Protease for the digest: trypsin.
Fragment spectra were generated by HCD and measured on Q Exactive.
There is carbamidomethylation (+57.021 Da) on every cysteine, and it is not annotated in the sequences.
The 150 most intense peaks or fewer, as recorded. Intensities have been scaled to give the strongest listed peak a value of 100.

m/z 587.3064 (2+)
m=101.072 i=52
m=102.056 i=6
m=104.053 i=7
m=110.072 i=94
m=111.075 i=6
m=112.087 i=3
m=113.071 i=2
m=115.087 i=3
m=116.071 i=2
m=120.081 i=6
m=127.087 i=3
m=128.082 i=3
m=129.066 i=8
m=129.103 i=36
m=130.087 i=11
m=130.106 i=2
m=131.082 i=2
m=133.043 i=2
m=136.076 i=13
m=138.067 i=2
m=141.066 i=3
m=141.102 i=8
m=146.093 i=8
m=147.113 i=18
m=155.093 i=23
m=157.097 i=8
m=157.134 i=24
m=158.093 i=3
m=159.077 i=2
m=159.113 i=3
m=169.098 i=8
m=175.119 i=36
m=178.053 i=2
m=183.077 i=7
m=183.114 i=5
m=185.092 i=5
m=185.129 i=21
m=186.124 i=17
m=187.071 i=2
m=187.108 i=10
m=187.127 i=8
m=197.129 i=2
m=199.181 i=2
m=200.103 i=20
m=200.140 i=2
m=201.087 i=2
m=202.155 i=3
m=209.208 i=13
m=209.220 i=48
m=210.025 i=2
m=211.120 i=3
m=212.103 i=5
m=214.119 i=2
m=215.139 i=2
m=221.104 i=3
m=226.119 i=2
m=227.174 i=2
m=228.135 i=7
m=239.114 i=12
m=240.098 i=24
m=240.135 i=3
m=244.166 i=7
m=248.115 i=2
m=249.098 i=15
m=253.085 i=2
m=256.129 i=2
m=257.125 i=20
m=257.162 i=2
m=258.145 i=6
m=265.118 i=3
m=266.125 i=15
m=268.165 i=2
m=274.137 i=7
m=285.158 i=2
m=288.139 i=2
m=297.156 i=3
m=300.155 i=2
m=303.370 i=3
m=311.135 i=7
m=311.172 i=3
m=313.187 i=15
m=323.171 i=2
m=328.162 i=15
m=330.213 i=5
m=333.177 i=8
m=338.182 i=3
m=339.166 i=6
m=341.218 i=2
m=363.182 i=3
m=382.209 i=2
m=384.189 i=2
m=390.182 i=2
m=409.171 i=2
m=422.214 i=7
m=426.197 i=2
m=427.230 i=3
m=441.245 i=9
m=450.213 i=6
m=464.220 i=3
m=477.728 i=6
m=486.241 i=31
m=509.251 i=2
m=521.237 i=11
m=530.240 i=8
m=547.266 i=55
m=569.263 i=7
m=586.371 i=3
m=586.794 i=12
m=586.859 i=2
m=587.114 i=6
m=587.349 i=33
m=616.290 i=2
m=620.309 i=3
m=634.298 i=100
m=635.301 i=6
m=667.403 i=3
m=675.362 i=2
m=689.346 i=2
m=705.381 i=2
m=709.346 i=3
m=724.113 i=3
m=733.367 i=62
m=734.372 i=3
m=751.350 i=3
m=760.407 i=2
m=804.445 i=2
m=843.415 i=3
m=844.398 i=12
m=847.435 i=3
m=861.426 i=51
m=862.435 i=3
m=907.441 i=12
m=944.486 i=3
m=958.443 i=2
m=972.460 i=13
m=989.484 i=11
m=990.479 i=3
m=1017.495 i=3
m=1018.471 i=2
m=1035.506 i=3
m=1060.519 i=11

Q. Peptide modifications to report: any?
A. The answer is no.

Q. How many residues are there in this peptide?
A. 11 amino acid residues.

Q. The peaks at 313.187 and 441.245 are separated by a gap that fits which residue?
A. That is a gap of 128.058, so it matches glutamine (Q) (residue mass 128.059).

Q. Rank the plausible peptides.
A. IAQQVSPSGMR - 99%

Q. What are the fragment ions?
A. 634.298 = y6, 733.367 = y7, 547.266 = y5, 101.072 = imm. Q, 861.426 = y8, 175.119 = y1, 486.241 = y9-H2O++, 157.134 = a2, 185.129 = b2, 257.125 = internal-QQ, 200.103 = internal-AQ, 328.162 = internal-AQQ, 313.187 = b3, 972.460 = y9-NH3, 844.398 = y8-NH3, 1060.519 = y10, 989.484 = y9, 187.108 = internal-VS, 441.245 = b4, 169.098 = internal-VS-H2O, 530.240 = y5-NH3, 157.097 = internal-SP-CO, 422.214 = y8-H2O++, 274.137 = y5++, 228.135 = internal-QV, 104.053 = imm. M, 635.301 = y6 M+1, 450.213 = y4, 185.092 = internal-SP, 427.230 = internal-AQQV, 112.087 = imm. R-NH3, 159.113 = internal-VS-CO, 158.093 = y1-NH3, 862.435 = y8 M+1, 734.372 = y7 M+1, 843.415 = y8-H2O, 363.182 = y3, 990.479 = y9 M+1, 200.140 = internal-QV-CO, 616.290 = y6-H2O